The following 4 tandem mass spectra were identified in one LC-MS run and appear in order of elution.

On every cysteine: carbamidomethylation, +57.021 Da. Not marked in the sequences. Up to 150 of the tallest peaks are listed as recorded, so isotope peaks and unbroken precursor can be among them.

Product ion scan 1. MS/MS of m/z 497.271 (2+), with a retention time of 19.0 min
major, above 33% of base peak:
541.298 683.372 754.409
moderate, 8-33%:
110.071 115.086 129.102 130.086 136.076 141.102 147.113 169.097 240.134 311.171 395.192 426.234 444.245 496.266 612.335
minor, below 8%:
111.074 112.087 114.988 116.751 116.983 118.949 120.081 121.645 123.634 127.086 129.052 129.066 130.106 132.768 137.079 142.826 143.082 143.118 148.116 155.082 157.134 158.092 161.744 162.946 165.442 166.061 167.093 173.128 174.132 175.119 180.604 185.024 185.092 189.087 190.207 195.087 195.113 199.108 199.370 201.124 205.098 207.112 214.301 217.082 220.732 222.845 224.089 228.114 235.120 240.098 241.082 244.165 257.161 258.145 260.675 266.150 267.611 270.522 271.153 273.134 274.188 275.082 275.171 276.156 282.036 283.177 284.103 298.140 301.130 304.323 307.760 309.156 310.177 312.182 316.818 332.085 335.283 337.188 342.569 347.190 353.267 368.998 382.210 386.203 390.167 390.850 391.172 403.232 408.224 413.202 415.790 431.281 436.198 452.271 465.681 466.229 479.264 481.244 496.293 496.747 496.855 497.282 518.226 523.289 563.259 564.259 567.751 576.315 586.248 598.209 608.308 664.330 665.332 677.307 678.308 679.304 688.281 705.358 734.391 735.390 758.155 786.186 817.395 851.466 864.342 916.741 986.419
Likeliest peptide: AAPAAAPPAEK
Reliability: high
Calculated monoisotopic mass: 992.5291 Da
Intensity explained: 65%
Bonds covered: 9 of 10
Peak labels: 147.113 y1, 276.156 y2, 347.190 y3, 444.245 y4, 541.298 y5, 271.153 y5++, 612.335 y6, 683.372 y7, 754.409 y8, 851.466 y9, 426.234 y9++, 143.082 b2, 240.134 b3, 311.171 b4, 382.210 b5, 129.102 y1-H2O, 130.086 y1-NH3, 258.145 y2-H2O, 523.289 y5-H2O, 115.086 a2, 283.177 a4, 141.102 int. AP-CO, 169.097 int. AP, 195.113 int. PP, 266.150 int. APP, 298.140 int. PAE, 337.188 int. AAPP, 395.192 int. PPAE, 408.224 int. PAAAP, 130.106 y1-H2O 13C, 148.116 y1 13C

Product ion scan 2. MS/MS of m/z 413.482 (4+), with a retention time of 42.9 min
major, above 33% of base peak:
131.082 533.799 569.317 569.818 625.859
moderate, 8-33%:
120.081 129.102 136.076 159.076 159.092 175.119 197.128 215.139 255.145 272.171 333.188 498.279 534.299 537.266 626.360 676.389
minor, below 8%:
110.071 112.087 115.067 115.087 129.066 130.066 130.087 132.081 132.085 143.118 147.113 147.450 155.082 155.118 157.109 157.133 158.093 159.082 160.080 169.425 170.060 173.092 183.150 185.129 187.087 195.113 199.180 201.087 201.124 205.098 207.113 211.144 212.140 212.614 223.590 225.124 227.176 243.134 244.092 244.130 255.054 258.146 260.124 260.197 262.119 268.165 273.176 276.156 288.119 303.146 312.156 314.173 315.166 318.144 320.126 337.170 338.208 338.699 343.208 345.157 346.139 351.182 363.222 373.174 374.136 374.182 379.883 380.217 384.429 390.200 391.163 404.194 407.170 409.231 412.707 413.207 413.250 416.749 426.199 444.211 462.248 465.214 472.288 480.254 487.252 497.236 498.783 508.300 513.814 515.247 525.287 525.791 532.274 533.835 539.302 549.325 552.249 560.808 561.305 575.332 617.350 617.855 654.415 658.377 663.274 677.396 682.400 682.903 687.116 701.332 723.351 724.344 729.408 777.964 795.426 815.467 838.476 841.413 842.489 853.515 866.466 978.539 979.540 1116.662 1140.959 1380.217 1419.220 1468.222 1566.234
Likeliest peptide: SAEILAAYRPAVHPR
Reliability: high
Calculated monoisotopic mass: 1649.9002 Da
Intensity explained: 66%
Bonds covered: 12 of 14
Peak labels: 175.119 y1, 272.171 y2, 409.231 y3, 508.300 y4, 676.389 y6, 338.699 y6++, 416.749 y7++, 498.279 y8++, 533.799 y9++, 569.317 y10++, 379.883 y10+++, 625.859 y11++, 682.400 y12++, 159.076 b2, 288.119 b3, 157.109 y1-H2O, 158.093 y1-NH3, 255.145 y2-NH3, 815.467 y7-NH3, 525.287 y9-NH3++, 560.808 y10-NH3++, 617.350 y11-NH3++, 131.082 a2, 260.124 a3, 157.133 int. LA-CO, 173.092 int. AE-CO, 185.129 int. LA, 199.180 int. IL-CO, 201.087 int. AE, 215.139 int. EI-CO, 225.124 int. EI-H2O, 227.176 int. IL, 243.134 int. EI, 268.165 int. PAV, 314.173 int. AEI, 462.248 int. AAYR, 110.071 imm. H, 112.087 imm. R-NH3, 136.076 imm. Y, 132.085 a2 13C, 160.080 b2 13C, 273.176 y2 13C, 380.217 y10+++ 13C, 498.783 y8++ 13C, 525.791 y9-NH3++ 13C, 534.299 y9++ 13C, 561.305 y10-NH3++ 13C, 569.818 y10++ 13C, 617.855 y11-NH3++ 13C, 626.360 y11++ 13C, 677.396 y6 13C, 682.903 y12++ 13C

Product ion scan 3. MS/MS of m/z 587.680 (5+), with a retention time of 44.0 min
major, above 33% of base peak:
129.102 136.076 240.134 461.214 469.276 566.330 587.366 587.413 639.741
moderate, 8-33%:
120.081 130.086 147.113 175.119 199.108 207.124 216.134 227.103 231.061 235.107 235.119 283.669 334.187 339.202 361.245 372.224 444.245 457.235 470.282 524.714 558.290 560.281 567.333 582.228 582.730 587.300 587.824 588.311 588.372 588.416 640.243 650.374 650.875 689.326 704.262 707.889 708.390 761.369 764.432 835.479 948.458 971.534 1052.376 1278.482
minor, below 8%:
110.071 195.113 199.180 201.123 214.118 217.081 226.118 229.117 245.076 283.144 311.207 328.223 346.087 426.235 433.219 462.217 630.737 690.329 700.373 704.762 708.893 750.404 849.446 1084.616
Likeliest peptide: PEPHVEEDDDDELDSKLNYKPPPQK
Reliability: high
Calculated monoisotopic mass: 2933.3567 Da
Intensity explained: 69%
Bonds covered: 16 of 24
Peak labels: 147.113 y1, 372.224 y3, 469.276 y4, 566.330 y5, 283.669 y5++, 971.534 y8, 1084.616 y9, 650.374 y11++, 707.889 y12++, 764.432 y13++, 227.103 b2, 461.214 b4, 560.281 b5, 689.326 b6, 524.714 b9++, 582.228 b10++, 1278.482 b11, 639.741 b11++, 704.262 b12++, 129.102 y1-H2O, 130.086 y1-NH3, 339.202 y6-NH3++, 630.737 b11-H2O++, 199.108 a2, 433.219 a4, 195.113 int. PP, 201.123 int. VE-CO, 207.124 int. PH-CO, 216.134 int. SK, 217.081 int. ED-CO, 226.118 int. PQ, 229.117 int. VE, 231.061 int. DD, 235.119 int. PH, 245.076 int. ED, 334.187 int. PHV, 346.087 int. DDD, 444.245 int. LDSK, 110.071 imm. H, 136.076 imm. Y, 462.217 b4 13C, 470.282 y4 13C, 567.333 y5 13C, 582.730 b10++ 13C, 640.243 b11++ 13C, 650.875 y11++ 13C, 690.329 b6 13C, 704.762 b12++ 13C, 708.390 y12++ 13C, 708.893 y12++ 13C2

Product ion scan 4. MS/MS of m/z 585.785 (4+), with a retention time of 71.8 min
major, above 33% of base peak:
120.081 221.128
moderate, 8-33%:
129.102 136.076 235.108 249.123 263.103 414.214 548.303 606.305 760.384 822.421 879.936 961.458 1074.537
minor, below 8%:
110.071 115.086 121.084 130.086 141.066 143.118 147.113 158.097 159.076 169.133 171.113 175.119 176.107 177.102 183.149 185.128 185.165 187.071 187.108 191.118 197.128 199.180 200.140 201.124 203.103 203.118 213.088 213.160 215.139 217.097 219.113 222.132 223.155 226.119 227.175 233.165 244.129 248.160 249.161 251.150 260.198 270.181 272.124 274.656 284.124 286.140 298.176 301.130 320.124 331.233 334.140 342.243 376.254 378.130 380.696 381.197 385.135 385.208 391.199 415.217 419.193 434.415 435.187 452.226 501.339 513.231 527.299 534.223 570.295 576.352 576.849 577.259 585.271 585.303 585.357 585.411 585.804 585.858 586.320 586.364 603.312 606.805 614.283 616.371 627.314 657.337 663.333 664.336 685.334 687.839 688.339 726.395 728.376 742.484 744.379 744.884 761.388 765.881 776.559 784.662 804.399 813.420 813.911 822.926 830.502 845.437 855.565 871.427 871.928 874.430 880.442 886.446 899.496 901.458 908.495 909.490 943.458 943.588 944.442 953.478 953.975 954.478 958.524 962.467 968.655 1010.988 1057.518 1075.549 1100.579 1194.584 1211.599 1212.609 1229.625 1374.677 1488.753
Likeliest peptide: TFADFDGVLYHISNPN(deam)GDKTK
Reliability: high
Calculated monoisotopic mass: 2339.1070 Da
Intensity explained: 71%
Bonds covered: 17 of 20
Peak labels: 147.113 y1, 248.160 y2, 376.254 y3, 548.303 y5, 274.656 y5++, 663.333 y6, 760.384 y7, 380.696 y7++, 874.430 y8, 961.458 y9, 1074.537 y10, 1211.599 y11, 606.305 y11++, 1374.677 y12, 687.839 y12++, 744.379 y13++, 822.421 y15++, 879.936 y16++, 953.478 y17++, 1010.988 y18++, 249.123 b2, 435.187 b4, 129.102 y1-H2O, 130.086 y1-NH3, 943.458 y9-H2O, 944.442 y9-NH3, 1057.518 y10-NH3, 1194.584 y11-NH3, 813.420 y15-H2O++, 813.911 y15-NH3++, 871.427 y16-NH3++, 221.128 a2, 159.076 int. AD-CO, 185.165 int. VL-CO, 187.071 int. AD, 191.118 int. FA-CO, 201.124 int. IS, 213.088 int. PN(deam), 213.160 int. VL, 219.113 int. FA, 223.155 int. HI-CO, 235.108 int. DF-CO, 244.129 int. DK, 251.150 int. HI, 263.103 int. DF, 270.181 int. GVL, 272.124 int. DGV, 301.130 int. YH, 320.124 int. FDG, 334.140 int. FAD, 378.130 int. DFD, 385.135 int. PN(deam)GD, 385.208 int. DGVL, 414.214 int. LYH, 419.193 int. FDGV, 452.226 int. HISN, 513.231 int. PN(deam)GDK, 527.299 int. LYHI, 110.071 imm. H, 120.081 imm. F, 136.076 imm. Y, 121.084 imm. F 13C, 222.132 a2 13C, 381.197 y7++ 13C, 415.217 int. LYH 13C, 606.805 y11++ 13C, 664.336 y6 13C, 688.339 y12++ 13C, 744.884 y13++ 13C, 761.388 y7 13C, 822.926 y15++ 13C, 871.928 y16-NH3++ 13C, 880.442 y16++ 13C, 953.975 y17++ 13C, 954.478 y17++ 13C2, 962.467 y9 13C, 1075.549 y10 13C, 1212.609 y11 13C

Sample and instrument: The biological source of the sample is Homo sapiens. Recorded for this sample: clinical group: histologically normal; time: adult; material: natural killer cells; extract: SDS-PAGE gel protein fractionation; method: gel fractionation, LTQ Orbitrap Elite; fraction: 18. The data were collected using HCD fragmentation.